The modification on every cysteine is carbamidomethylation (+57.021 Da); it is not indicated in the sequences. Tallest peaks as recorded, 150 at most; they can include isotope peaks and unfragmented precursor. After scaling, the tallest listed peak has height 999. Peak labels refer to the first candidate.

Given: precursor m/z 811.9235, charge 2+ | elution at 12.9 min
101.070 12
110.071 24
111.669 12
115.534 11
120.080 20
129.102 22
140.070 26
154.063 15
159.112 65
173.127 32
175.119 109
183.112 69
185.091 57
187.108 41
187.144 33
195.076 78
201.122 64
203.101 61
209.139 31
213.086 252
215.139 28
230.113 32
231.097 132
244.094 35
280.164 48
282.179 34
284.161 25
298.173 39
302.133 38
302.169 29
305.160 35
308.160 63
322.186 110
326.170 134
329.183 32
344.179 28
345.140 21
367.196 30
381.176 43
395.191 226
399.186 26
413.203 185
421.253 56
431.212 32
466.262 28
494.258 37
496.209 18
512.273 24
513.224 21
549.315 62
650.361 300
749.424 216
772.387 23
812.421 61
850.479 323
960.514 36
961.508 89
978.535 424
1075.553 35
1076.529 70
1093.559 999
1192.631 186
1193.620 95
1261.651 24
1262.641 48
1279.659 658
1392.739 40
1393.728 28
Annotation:
| m/z | ion |
|---|---|
| 175.119 | y1 |
| 322.186 | y2 |
| 421.253 | y3 |
| 549.315 | y4 |
| 650.361 | y5 |
| 749.424 | y6 |
| 850.479 | y7 |
| 978.535 | y8 |
| 1093.559 | y9 |
| 1192.631 | y10 |
| 1279.659 | y11 |
| 1392.739 | y12 |
| 231.097 | b2 |
| 344.179 | b3 |
| 431.212 | b4 |
| 305.160 | y2-NH3 |
| 960.514 | y8-H2O |
| 961.508 | y8-NH3 |
| 1075.553 | y9-H2O |
| 1076.529 | y9-NH3 |
| 1261.651 | y11-H2O |
| 1262.641 | y11-NH3 |
| 213.086 | b2-H2O |
| 326.170 | b3-H2O |
| 413.203 | b4-H2O |
| 512.273 | b5-H2O |
| 203.101 | a2 |
| 159.112 | internal SV-CO |
| 173.127 | internal IS-CO |
| 183.112 | internal IS-H2O |
| 187.108 | internal SV |
| 187.144 | internal TI-CO |
| 201.122 | internal IS |
| 215.139 | internal TI |
| 230.113 | internal QT |
| 244.094 | internal DQ |
| 284.161 | internal TIS-H2O |
| 302.133 | internal SVD |
| 302.169 | internal TIS |
| 329.183 | internal QTV |
| 345.140 | internal DQT |
| 101.070 | immonium Q |
| 120.080 | immonium F |
Leading candidate: ETISVDQTVTQVFR (confidence 99%)
PTMs: none | Molecular formula: C70H115N19O25 | Calculated mass: 1621.8312 Da | Error: +0.8 ppm | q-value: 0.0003

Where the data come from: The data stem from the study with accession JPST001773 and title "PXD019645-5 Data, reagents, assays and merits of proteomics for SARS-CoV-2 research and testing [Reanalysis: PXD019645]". Cleaved with trypsin. Which instrument? Orbitrap Fusion Lumos.